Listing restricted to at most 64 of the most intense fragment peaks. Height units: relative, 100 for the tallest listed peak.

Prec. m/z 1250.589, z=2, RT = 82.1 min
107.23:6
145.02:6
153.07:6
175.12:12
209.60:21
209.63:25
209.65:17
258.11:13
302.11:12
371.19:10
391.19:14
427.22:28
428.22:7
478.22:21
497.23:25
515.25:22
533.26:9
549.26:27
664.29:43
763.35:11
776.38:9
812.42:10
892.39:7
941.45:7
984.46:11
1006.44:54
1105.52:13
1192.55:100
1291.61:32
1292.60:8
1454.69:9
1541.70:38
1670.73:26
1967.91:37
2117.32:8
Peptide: SSTLGSPSLESYVSVNEVDASSER (99%)
Calculated monoisotopic mass: 2499.1613 Da
Matched intensity: 80%
Observed mass: 2499.163 Da
Residues the ladder does not order: S1-S6, P7-L9, S22-E23
Annotation:
175.12 → y1
258.11 → b3-H2O
371.19 → b4-H2O
391.19 → y3
427.22 → internal-PSLE
428.22 → b5-H2O
478.22 → y4
515.25 → b6-H2O
533.26 → b6
549.26 → y5
664.29 → y6
763.35 → y7
812.42 → b9-H2O
892.39 → y8
941.45 → b10-H2O
984.46 → y18²⁺
1006.44 → y9
1105.52 → y10
1192.55 → y11
1291.61 → y12
1454.69 → y13
1541.70 → y14
1670.73 → y15
1967.91 → y18

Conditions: Source organism: Arabidopsis thaliana. Proteins were subjected to digestion with trypsin. Setup: Q Exactive HF, HCD.